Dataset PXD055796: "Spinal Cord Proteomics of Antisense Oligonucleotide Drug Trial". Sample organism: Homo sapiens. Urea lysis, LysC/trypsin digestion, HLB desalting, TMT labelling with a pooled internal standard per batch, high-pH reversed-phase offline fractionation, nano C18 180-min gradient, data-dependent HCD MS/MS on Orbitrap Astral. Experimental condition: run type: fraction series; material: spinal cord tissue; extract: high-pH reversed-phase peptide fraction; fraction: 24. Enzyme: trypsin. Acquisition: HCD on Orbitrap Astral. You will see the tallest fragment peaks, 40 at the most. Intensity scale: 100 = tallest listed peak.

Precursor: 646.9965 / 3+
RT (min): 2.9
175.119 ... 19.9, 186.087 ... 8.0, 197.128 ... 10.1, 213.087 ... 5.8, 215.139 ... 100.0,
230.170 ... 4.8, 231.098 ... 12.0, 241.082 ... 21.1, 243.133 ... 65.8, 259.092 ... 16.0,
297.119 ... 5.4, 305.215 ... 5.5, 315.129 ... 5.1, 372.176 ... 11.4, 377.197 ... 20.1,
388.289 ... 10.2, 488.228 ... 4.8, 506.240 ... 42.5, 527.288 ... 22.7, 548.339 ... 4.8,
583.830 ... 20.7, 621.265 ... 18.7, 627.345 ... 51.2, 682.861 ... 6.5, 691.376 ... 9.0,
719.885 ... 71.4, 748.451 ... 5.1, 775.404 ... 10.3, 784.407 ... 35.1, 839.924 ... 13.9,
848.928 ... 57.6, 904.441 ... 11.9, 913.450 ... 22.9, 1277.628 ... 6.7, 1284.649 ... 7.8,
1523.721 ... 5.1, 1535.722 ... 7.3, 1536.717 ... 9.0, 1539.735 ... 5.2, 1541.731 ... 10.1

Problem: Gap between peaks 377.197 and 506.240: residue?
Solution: Gap of 129.043 observed, consistent with residue mass 129.043 for glutamate (E).

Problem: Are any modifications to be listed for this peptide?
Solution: Yes, this peptide has a TMTpro tag on K9.

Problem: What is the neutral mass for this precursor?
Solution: That works out to 1937.968 Da: (m/z − 1.00728) × 3.

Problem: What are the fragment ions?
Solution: 175.119 y1, 377.197 y3, 506.240 y4, 621.265 y5, 527.288 y6^2, 583.830 y7^2, 627.345 y8^2, 691.376 y9^2, 719.885 y10^2, 784.407 y11^2, 848.928 y12^2, 913.450 y13^2, 243.133 b2, 372.176 b3, 488.228 y4-H2O, 682.861 y9-NH3^2, 775.404 y11-H2O^2, 839.924 y12-H2O^2, 904.441 y13-H2O^2, 215.139 a2, 186.087 internal GQ, 231.098 internal EE-CO, 241.082 internal EE-H2O, 259.092 internal EE, 297.119 internal EGQ-H2O, 315.129 internal EGQ, 548.339 internal K[TMTpro]D, 748.451 internal SLK[TMTpro]D, 305.215 whole tag

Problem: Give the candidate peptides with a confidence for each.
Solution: LEEEGQSLK[TMTpro]DEMAR, very high

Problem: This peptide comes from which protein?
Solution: Glial fibrillary acidic protein (GFAP, P14136), residues 331 to 344.

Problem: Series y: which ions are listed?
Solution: y1, y3, y4, y5, y6, y7, y8, y9, y10, y11, y12 and y13.